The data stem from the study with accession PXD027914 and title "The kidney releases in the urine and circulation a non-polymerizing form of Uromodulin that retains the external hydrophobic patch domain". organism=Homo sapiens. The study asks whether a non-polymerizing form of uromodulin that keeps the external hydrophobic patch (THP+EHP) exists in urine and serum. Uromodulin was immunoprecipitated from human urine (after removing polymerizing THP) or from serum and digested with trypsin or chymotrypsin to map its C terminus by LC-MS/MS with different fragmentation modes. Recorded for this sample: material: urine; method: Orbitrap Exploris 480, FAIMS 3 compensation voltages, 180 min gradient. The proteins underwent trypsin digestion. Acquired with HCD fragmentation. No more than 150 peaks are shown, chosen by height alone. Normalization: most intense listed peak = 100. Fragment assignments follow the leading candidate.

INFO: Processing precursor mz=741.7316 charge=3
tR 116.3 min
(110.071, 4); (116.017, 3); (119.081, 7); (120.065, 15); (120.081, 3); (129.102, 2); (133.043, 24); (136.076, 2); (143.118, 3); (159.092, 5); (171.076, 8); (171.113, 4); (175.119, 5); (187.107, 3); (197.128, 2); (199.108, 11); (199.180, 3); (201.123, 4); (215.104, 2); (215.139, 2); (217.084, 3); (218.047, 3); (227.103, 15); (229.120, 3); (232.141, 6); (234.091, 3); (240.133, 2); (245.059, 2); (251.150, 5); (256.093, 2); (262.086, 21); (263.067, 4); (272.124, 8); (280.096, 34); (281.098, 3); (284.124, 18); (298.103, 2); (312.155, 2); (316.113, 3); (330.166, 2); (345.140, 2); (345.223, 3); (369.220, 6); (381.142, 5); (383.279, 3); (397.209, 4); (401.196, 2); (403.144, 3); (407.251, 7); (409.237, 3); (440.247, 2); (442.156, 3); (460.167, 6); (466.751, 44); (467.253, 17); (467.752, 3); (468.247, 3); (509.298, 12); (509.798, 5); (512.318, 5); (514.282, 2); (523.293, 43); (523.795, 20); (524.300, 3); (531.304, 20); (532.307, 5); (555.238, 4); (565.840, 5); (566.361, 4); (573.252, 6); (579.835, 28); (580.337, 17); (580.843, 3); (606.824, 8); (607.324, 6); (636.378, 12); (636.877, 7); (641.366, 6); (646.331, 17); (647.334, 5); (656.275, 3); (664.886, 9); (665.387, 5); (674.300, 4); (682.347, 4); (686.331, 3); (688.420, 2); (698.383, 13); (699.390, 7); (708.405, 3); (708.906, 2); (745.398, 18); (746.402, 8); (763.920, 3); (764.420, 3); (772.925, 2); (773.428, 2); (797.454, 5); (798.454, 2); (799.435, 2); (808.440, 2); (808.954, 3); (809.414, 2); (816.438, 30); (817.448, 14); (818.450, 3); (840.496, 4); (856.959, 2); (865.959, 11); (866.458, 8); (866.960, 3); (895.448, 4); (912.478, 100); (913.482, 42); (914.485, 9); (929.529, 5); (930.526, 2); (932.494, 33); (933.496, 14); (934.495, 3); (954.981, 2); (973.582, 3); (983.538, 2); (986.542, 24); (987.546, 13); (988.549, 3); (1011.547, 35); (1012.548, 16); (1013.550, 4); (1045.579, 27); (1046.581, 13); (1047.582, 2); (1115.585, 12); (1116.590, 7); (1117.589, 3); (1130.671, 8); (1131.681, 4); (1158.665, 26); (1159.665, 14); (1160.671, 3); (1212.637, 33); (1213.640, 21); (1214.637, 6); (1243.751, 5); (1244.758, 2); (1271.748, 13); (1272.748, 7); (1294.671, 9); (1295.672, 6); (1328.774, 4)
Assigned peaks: {"175.12": "y(1) +R", "232.14": "y(2) +G", "345.22": "y(3) +I", "531.30": "y(4) +W", "646.33": "y(5) +D", "745.40": "y(6) +V", "816.44": "y(7) +A", "929.53": "y(8) +L", "986.54": "y(9) +G", "1115.59": "y(10) +E", "1212.64": "y(11) +P", "606.82": "y(11)++", "383.28": "b(3) +RLI", "512.32": "b(4) +E", "641.37": "b(5) +E", "698.38": "b(6) +G", "797.45": "b(7) +V", "912.48": "b(8) +D", "1011.55": "b(9) +V", "1294.67": "b(12) +PEG", "514.28": "y(4)-NH3", "895.45": "b(8)-NH3", "272.12": "int(GVD)", "284.12": "int(PEG)", "298.10": "int(EEG-H2O)", "312.16": "int(DVP)", "316.11": "int(EEG)", "397.21": "int(PEGL)", "468.25": "int(PEGLA)", "159.09": "Imm-W", "532.31": "y(4) M+1", "607.32": "y(11)++ M+1", "647.33": "y(5) M+1", "699.39": "b(6) M+1", "746.40": "y(6) M+1", "798.45": "b(7) M+1", "817.45": "y(7) M+1", "818.45": "y(7) M+2", "913.48": "b(8) M+1", "914.49": "b(8) M+2", "930.53": "y(8) M+1", "987.55": "y(9) M+1", "988.55": "y(9) M+2", "1012.55": "b(9) M+1", "1013.55": "b(9) M+2", "1116.59": "y(10) M+1", "1117.59": "y(10) M+2", "1213.64": "y(11) M+1", "1214.64": "y(11) M+2", "1295.67": "b(12) M+1"}
Possible sequences:
1) RLIEEGVDVPEGLAVDWIGR: secure, 99%
Modified residues: none; Chemical formula: C99H159N27O31; Theoretical neutral mass: 2222.1695 Da; Mass error: +1.5 ppm; Share of listed intensity explained: 44%; Protein match: Pro-epidermal growth factor (EGF, P01133); Observed mass: 2222.173 Da; Order not shown by the fragments: R1-I3